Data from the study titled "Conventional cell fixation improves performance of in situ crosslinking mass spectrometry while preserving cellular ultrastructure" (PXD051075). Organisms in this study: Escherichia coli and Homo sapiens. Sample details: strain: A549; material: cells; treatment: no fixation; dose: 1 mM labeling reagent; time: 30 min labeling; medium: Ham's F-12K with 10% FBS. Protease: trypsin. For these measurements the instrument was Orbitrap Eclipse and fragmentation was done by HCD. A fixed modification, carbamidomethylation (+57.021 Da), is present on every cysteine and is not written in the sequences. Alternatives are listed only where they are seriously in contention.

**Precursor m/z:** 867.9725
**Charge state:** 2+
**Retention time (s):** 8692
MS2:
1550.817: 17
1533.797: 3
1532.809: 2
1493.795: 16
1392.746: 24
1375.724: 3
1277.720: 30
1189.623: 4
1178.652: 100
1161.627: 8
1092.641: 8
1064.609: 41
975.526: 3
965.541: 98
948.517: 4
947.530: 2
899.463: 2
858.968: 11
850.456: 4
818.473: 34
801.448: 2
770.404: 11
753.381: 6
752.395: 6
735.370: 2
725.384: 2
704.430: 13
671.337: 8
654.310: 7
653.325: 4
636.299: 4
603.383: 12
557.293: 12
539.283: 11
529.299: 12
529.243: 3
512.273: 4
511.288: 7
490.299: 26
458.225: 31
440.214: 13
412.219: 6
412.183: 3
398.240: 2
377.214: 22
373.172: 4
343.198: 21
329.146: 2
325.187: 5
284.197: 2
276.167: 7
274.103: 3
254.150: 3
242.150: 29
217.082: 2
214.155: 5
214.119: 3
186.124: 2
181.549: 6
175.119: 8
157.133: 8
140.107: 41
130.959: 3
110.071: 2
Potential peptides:
#1 K[+56.0262]GTDVNVFNTILTTR (85%)
Mods: propionylation on K1
Formula: C76H127N21O25
Theoretical neutral mass: 1733.9312 Da
Precursor error: -0.4 ppm
Matched intensity: 86%
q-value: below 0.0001
Source protein: Annexin A1 (ANXA1, P04083)
Protein positions: 214-228
Observed mass: 1733.930 Da
Labelled peaks: y1 +R (175.119), y2 +T (276.167), y3 +T (377.214), y4 +L (490.299), y5 +I (603.383), y6 +T (704.430), y7 +N (818.473), y8 +F (965.541), y9 +V (1064.609), y10 +N (1178.652), y11 +V (1277.720), y12 +D (1392.746), y13 +T (1493.795), y14 +G (1550.817), b2 +K[+56.0262]G (242.150), b3 +T (343.198), b4 +D (458.225), b5 +V (557.293), b6 +N (671.337), b7 +V (770.404), y7-NH3 (801.448), y8-H2O (947.530), y8-NH3 (948.517), y10-NH3 (1161.627), y12-NH3 (1375.724), y14-H2O (1532.809), y14-NH3 (1533.797), b3-H2O (325.187), b4-H2O (440.214), b5-H2O (539.283), b6-H2O (653.325), b6-NH3 (654.310), b7-H2O (752.395), b7-NH3 (753.381), b8-H2O (899.463), a1 (157.133), a2 (214.155), a5 (529.299), p-H2O++ (858.968), int. VN-CO (186.124), int. VN (214.119), int. TD (217.082), int. GTD (274.103), int. DVN (329.146), int. GTDV (373.172)